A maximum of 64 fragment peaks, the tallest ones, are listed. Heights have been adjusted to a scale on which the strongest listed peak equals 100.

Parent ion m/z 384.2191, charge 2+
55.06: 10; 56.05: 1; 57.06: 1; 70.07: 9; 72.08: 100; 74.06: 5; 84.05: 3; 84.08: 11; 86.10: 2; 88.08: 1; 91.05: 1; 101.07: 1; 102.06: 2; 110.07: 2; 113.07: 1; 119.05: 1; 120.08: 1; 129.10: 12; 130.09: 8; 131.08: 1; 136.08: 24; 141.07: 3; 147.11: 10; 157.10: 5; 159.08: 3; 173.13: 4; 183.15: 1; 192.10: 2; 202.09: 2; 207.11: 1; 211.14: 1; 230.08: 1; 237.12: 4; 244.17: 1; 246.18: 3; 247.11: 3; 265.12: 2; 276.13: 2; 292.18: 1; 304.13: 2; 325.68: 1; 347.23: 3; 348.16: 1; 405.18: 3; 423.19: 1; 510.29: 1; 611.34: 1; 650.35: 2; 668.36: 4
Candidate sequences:
#1 VGTYTVK (secure, 99%)
Modified residues: none; Molecular formula: C35H58N8O11; Monoisotopic mass: 766.4225 Da; Explained intensity: 77%; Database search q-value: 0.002; Order taken from the database: none
Assigned peaks: immonium V 72.08, immonium Y 136.08, a2 129.10, immonium K-NH3 84.08, y1 147.11, y1-NH3 130.09, b2 157.10, immonium T 74.06, internal TY-CO 237.12, y6 668.36, internal GT 159.08, y3 347.23, y2 246.18, internal TY-H2O 247.11, internal GT-H2O 141.07, internal TY 265.12, y6-H2O 650.35, y4 510.29, internal GT-CO 131.08, y5 611.34, internal GTYT 423.19, y6-H2O++ 325.68

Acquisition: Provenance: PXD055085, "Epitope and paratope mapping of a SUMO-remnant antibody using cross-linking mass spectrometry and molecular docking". Conditions of this sample: material: purified SUMO-remnant antibody; dose: 1 µg antibody; extract: LysC digest. MS/MS fragmentation: HCD.